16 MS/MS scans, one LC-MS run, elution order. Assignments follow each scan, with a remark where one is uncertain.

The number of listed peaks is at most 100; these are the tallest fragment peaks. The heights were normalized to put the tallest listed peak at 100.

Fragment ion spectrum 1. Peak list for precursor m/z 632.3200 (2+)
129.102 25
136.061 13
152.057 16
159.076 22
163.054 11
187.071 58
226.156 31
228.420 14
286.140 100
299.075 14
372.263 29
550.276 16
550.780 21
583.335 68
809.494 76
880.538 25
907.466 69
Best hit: GEVAPKET(+79.97)PKK [90%]
Mass error: -1.4 ppm
Stretches of unproven order: G1-E2, P5-T8, P9-K11
Assignments:
129.102: y1-H2O
159.076: a2
187.071: b2
226.156: PK internal
286.140: b3
372.263: y3
583.335: p-H3PO4++
809.494: y7-H3PO4
880.538: y8-H3PO4
907.466: y7

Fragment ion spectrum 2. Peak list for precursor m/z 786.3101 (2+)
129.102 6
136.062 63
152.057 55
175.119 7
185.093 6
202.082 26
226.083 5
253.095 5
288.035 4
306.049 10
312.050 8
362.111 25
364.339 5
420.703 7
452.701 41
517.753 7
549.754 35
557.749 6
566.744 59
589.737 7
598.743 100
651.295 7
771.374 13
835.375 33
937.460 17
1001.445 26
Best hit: NSSSPPS(+79.97)PSSM(+15.99)NQR [98%]
Mass error: -1.7 ppm
Stretches of unproven order: N1-S2, P5-S7, P8-S9, S10-Q13
Assignments:
175.119: y1
185.093: SP internal
202.082: b2
362.111: PPS(+79.97) internal
452.701: y8-H3PO4++
549.754: y10-H3PO4++
566.744: y10-CH4SO++
589.737: y10-H2O++
598.743: y10++
651.295: y5
771.374: y7-CH4SO
835.375: y7
1001.445: y9-H3PO4

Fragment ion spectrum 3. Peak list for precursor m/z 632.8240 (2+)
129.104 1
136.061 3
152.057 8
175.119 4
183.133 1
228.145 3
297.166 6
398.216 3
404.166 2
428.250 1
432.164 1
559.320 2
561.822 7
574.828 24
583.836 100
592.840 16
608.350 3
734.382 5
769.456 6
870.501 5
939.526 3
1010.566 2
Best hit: RAS(+79.97)TPLPLSSR [98%]
Mass error: -0.2 ppm
Stretches of unproven order: R1-A2, P5-L6, P7-S10
Assignments:
175.119: y1
228.145: b2
297.166: b3-H3PO4
398.216: b4-H3PO4
559.320: y5
583.836: p-H3PO4++
608.350: b6-H3PO4
769.456: y7
870.501: y8
939.526: y9-H3PO4
1010.566: y10-H3PO4

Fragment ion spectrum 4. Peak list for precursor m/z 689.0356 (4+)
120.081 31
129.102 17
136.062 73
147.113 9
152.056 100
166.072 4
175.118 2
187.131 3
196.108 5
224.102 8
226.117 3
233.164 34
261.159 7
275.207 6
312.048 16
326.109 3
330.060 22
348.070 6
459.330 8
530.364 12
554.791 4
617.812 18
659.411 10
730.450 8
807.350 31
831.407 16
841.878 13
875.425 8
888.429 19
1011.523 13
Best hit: FIDKDQQPS(+79.97)GS(+79.97)EGEDDDAEAALKK [90%]
Mass error: -0.8 ppm
Stretches of unproven order: F1-I2, D3-Q7, P8-D17, A21-L22
Assignments:
120.081: imm. F
129.102: y1-H2O
147.113: y1
233.164: a2
261.159: b2
275.207: y2
459.330: y4
530.364: y5
659.411: y6
730.450: y7
875.425: b7

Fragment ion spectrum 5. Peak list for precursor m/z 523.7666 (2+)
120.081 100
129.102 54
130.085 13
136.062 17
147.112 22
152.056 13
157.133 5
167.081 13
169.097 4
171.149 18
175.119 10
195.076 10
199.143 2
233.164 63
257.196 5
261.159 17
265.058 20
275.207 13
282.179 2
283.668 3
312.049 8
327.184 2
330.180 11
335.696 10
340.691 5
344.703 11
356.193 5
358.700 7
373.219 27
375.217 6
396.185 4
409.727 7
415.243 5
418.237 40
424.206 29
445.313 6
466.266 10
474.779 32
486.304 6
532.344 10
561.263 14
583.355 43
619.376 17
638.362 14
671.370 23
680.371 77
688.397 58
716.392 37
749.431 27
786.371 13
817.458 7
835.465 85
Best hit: LFS(+79.97)SSGLKK [99%]
Mass error: -2.2 ppm
Stretches of unproven order: L1-F2, G6-L7
Assignments:
120.081: imm. F
129.102: y1-H2O
130.085: y1-NH3
147.112: y1
233.164: a2
257.196: y2-H2O
261.159: b2
275.207: y2
330.180: b3-H3PO4
344.703: y7-H3PO4++
418.237: y8-H3PO4++
445.313: y4
474.779: p-H3PO4++
532.344: y5
561.263: b6-H3PO4
619.376: y6
688.397: y7-H3PO4
786.371: y7
835.465: y8-H3PO4

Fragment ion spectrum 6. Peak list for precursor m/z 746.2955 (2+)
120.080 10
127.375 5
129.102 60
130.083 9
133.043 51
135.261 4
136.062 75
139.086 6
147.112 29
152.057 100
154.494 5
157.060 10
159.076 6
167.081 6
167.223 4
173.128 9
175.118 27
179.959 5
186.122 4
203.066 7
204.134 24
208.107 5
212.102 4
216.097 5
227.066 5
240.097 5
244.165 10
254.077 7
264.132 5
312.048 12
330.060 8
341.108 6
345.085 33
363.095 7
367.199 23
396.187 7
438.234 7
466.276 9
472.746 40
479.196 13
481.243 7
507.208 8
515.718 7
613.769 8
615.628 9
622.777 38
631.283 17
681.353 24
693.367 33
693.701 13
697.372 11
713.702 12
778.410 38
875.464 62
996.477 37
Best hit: DSC(+57.02)SS(+79.97)PPSLNYGK [85%] or DSC(+57.02)S(+79.97)SPPSLNYGK [10%]
Mass error: +1.1 ppm
Stretches of unproven order: D1-S2, S4-S5, S8-L9
Assignments (top candidate):
129.102: y1-H2O
133.043: imm. C(cam)
147.112: y1
186.122: y2-H2O
203.066: b2
204.134: y2
345.085: b3-H2O
363.095: b3
367.199: y3
438.234: y8++
472.746: y9-H3PO4++
481.243: y4
681.353: y6
778.410: y7
875.464: y8

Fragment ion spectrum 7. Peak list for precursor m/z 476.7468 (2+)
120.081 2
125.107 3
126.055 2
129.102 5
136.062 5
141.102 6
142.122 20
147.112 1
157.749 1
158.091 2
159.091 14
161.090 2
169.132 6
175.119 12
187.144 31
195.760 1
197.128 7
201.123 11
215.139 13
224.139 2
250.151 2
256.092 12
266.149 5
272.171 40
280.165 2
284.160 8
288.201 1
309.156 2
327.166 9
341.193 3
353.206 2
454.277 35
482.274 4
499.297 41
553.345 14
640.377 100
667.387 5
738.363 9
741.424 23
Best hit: LTSVLS(+79.97)PR [99%]
Mass error: -0.0 ppm
Stretches of unproven order: L1-T2, S3-S6
Assignments:
158.091: y1-NH3
175.119: y1
187.144: a2
197.128: b2-H2O
215.139: b2
272.171: y2
284.160: b3-H2O
341.193: y3-H3PO4
454.277: y4-H3PO4
553.345: y5-H3PO4
640.377: y6-H3PO4
738.363: y6
741.424: y7-H3PO4

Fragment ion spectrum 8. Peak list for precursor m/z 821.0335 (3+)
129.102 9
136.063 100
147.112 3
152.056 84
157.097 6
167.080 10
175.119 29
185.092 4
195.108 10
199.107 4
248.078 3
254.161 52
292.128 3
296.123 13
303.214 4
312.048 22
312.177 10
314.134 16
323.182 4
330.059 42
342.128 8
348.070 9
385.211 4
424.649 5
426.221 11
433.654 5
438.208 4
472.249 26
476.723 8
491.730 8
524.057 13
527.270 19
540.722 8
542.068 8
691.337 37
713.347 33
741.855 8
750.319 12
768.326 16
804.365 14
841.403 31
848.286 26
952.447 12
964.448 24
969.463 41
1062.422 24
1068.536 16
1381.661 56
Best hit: RPS(+79.97)DENSITPSEVQQWTNHR [90%] or RPSDENS(+79.97)ITPSEVQQWTNHR [5%]
Mass error: -1.3 ppm
Stretches of unproven order: R1-P2, S3-S7, P10-E12
Assignments (top candidate):
157.097: PS-CO internal
167.080: PS-H2O internal
175.119: y1
185.092: PS internal
199.107: TP internal
254.161: b2
296.123: PSE-H2O internal
312.177: y2
314.134: PSE internal
323.182: b3-H3PO4
424.649: b7-H2O++
426.221: y3
433.654: b7++
438.208: b4-H3PO4
476.723: y7-NH3++
491.730: b9-H3PO4++
527.270: y4
540.722: b9++
691.337: y11++
713.347: y5
741.855: y12++
768.326: b7-H3PO4
841.403: y6
848.286: b7-H2O
952.447: y7-NH3
969.463: y7
1062.422: b9-H2O
1068.536: y8
1381.661: y11

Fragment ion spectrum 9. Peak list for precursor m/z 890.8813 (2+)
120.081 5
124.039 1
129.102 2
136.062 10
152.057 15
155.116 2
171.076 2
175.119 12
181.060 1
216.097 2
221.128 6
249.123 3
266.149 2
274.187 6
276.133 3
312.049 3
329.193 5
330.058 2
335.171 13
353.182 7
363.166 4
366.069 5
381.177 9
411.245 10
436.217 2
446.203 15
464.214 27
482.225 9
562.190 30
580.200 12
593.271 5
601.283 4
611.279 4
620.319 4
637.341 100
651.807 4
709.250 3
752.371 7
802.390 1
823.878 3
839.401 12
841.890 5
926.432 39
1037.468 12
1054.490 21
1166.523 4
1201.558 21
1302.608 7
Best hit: (-17.03)-QS(+79.97)SLTFQSSDPEHVR [60%] or (-17.03)-QSS(+79.97)LTFQSSDPEHVR [40%]
Assignments (top candidate):
120.081: imm. F
175.119: y1
181.060: b2-H3PO4
216.097: QS internal
221.128: TF-CO internal
249.123: TF internal
274.187: y2
276.133: FQ internal
363.166: FQS internal
366.069: b3
381.177: b4-H3PO4
411.245: y3
464.214: TFQS internal
482.225: b5-H3PO4
562.190: b5-H2O
580.200: b5
601.283: y10++
620.319: y5-NH3
637.341: y5
651.807: y11++
752.371: y6
839.401: y7
841.890: p-H3PO4++
926.432: y8
1037.468: y9-NH3
1054.490: y9
1201.558: y10
1302.608: y11

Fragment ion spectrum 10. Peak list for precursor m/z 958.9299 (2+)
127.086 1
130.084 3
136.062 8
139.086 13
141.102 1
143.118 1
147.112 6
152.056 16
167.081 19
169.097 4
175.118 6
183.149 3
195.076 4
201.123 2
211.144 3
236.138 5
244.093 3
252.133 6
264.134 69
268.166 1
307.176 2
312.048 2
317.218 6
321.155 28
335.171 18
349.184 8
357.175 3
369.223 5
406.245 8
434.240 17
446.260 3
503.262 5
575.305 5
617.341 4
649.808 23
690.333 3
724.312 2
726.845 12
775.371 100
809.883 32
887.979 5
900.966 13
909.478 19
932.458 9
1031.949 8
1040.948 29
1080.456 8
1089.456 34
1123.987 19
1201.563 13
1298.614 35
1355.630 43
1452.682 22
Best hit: ISS(+79.97)PPGPPGDLEDEEGLK [99%]
Mass error: +0.0 ppm
Stretches of unproven order: I1-S2, P8-D10, L11-E12, G16-L17
Assignments:
130.084: y1-NH3
147.112: y1
201.123: b2
252.133: PPG internal
317.218: y3
349.184: PPGP internal
446.260: y4
503.262: PPGPPG internal
575.305: y5
649.808: y12++
690.333: y6
726.845: y14++
775.371: y15++
809.883: y16-H3PO4++
932.458: y8
1201.563: y11
1298.614: y12
1355.630: y13
1452.682: y14

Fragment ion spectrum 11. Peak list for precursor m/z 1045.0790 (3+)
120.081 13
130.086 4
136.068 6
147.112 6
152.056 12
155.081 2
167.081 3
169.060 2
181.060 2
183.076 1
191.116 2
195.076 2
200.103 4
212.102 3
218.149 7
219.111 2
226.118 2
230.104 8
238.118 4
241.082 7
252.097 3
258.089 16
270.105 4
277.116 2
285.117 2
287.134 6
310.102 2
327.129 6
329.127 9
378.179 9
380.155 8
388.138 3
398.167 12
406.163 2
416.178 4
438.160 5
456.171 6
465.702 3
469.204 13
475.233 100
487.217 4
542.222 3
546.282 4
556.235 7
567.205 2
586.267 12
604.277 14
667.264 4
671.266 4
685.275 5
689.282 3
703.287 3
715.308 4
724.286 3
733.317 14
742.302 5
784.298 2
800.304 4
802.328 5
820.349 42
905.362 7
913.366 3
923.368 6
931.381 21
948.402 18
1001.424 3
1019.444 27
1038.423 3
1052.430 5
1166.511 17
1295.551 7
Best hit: EGTQASEGYFSQS(+79.97)QEEEFAQSEEPC(+57.02)AK [65%] or EGTQASEGYFS(+79.97)QSQEEEFAQSEEPC(+57.02)AK [30%]
Assignments (top candidate):
120.081: imm. F
130.086: y1-NH3
147.112: y1
169.060: b2-H2O
191.116: FA-CO internal
200.103: QA internal
218.149: y2
219.111: FA internal
238.118: y4++
258.089: PC(+57.02) internal
270.105: b3-H2O
277.116: EF internal
287.134: GTQ internal
329.127: PC(+57.02)A internal
378.179: y3
398.167: b4-H2O
416.178: b4
465.702: y8-H2O++
469.204: b5-H2O
475.233: y4
487.217: b5
556.235: b6-H2O
586.267: y5-H2O
604.277: y5
685.275: b7-H2O
703.287: b7
715.308: y6-H2O
733.317: y6
742.302: b8-H2O
820.349: y7
905.362: b9-H2O
923.368: b9
931.381: y8-NH3
948.402: y8
1001.424: y9-H2O
1019.444: y9
1052.430: b10-H2O
1166.511: y10
1295.551: y11

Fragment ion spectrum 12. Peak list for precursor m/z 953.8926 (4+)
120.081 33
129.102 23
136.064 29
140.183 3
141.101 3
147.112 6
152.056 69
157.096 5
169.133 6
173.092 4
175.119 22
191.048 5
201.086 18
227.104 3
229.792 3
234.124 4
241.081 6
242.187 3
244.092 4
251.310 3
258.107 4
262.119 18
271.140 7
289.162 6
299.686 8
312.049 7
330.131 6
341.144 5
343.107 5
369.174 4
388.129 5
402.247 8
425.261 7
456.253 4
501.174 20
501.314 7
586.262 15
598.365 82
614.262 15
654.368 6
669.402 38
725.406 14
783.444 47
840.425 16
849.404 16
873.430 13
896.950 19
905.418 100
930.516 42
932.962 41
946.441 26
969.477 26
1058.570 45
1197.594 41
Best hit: GVNFAEEPM(+15.99)RS(+79.97)DS(+79.97)ENGEEEEAAEAGAFNAPVINR [90%]
Mass error: +1.7 ppm
Stretches of unproven order: G1-V2, F4-A24, G25-A26
Assignments:
120.081: imm. F
129.102: a2
157.096: b2
175.119: y1
258.107: EAG internal
271.140: b3
289.162: y2
299.686: y5++
330.131: AEE internal
402.247: y3
501.314: y4
598.365: y5
669.402: y6
783.444: y7
930.516: y8
1058.570: y10

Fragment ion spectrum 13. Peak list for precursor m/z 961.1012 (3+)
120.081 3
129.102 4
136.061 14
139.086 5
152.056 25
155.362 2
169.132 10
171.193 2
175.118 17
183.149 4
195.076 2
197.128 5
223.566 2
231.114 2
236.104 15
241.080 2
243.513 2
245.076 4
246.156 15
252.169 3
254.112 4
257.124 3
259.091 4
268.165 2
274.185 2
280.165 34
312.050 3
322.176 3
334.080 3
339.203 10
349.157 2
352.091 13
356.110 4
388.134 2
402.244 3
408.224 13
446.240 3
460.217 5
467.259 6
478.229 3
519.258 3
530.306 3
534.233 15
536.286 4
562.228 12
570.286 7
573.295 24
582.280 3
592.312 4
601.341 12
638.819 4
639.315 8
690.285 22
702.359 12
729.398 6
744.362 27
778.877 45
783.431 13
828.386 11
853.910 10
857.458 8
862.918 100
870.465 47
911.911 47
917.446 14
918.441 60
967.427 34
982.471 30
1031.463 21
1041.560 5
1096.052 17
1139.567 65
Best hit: QIPSS(+79.97)PLQQPAS(+79.97)PNHPGDSPLPTEAR [55%] or QIPS(+79.97)SPLQQPAS(+79.97)PNHPGDSPLPTEAR [40%]
Assignments (top candidate):
175.118: y1
246.156: y2
257.124: QQ internal
322.176: b3-NH3
334.080: PSS(+79.97)-H2O internal
339.203: b3
352.091: PSS(+79.97) internal
408.224: b4-H2O
467.259: PLQQ internal
562.228: PSS(+79.97)PL internal
570.286: y11++
573.295: y5
592.312: b6-H3PO4
638.819: y12++
690.285: b6
744.362: y14++
778.877: y15-H3PO4++
783.431: y7
862.918: y17-H3PO4++
870.465: y8
911.911: y17++
967.427: y18-NH3++
1031.463: y19-NH3++
1096.052: y21-H3PO4++
1139.567: y11

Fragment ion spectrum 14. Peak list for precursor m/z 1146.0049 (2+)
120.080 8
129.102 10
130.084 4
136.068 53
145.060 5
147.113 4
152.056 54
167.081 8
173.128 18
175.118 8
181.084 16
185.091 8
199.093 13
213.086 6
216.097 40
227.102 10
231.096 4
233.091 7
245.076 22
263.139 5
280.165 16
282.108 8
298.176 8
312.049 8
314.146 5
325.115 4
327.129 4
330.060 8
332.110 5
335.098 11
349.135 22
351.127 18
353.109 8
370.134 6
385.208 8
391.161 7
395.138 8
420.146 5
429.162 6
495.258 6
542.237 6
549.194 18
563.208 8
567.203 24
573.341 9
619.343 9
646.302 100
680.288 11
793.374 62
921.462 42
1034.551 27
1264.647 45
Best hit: SGSSS(+79.97)PDSEITELKFPSISQD [60%] or SGSS(+79.97)SPDSEITELKFPSISQD [15%] or SGSSSPDS(+79.97)EITELKFPSISQD [10%]
Assignments (top candidate):
120.080: imm. F
145.060: b2
167.081: PS-H2O internal
185.091: PS internal
213.086: PD internal
216.097: SQ internal
231.096: TE internal
245.076: y2-NH3
280.165: PSI-H2O internal
298.176: PSI internal
332.110: y3-NH3
349.135: y3
385.208: PSIS internal
429.162: PDSE internal
646.302: y6
793.374: y7
921.462: y8
1034.551: y9
1264.647: y11

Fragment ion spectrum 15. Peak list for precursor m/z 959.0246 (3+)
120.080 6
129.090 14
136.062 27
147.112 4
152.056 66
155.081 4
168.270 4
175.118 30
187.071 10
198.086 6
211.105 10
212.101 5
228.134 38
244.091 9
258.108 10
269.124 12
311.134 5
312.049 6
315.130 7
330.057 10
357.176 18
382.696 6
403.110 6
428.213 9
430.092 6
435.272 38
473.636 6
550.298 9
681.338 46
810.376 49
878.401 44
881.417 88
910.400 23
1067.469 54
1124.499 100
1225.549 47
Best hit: VQEAQDS(+79.97)DS(+79.97)DTEGGATGGEAEMDFLR [40%] or VQEAQDS(+79.97)DSDT(+79.97)EGGATGGEAEMDFLR [25%] or VQEAQDSDS(+79.97)DT(+79.97)EGGATGGEAEMDFLR [25%]
Assignments (top candidate):
120.080: imm. F
175.118: y1
187.071: EG internal
211.105: b2-NH3
228.134: b2
244.091: QD internal
258.108: QE internal
315.130: AQD internal
357.176: b3
428.213: b4
435.272: y3
550.298: y4
681.338: y5
810.376: y6
881.417: y7
1067.469: y9
1124.499: y10
1225.549: y11

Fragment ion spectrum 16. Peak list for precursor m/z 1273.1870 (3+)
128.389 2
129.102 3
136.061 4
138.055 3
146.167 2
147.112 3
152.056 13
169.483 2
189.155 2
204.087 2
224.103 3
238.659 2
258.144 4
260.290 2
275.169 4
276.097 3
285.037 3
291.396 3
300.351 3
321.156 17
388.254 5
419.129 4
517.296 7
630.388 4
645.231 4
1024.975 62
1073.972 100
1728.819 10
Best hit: VENM(+15.99)DIS(+79.97)DEEDGGALPPGS(+79.97)PEGLEEDEAELELQK [60%]
Assignments:
129.102: y1-H2O
147.112: y1
258.144: y2-NH3
275.169: y2
388.254: y3
419.129: PPGS(+79.97) internal
517.296: y4
1024.975: y19-H3PO4++
1073.972: y19++
1728.819: y15

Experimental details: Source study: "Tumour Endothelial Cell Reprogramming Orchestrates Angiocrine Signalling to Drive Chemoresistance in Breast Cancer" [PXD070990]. The sample was obtained from Mus musculus. Cells lysed in 8 M urea, reduced, alkylated, trypsin-bead digested, C18 desalted; phosphopeptides enriched with TiO2; label-free LC-MS/MS on Q Exactive, Mascot search, Pescal quantification. Recorded for this sample: strain: MMTV-PyMT tumour-derived cancer cells; material: cultured tumour epithelial cells; time: 2 days; extract: phosphopeptides (TiO2 enrichment). Protease: trypsin. What were the spectra measured on? Q Exactive.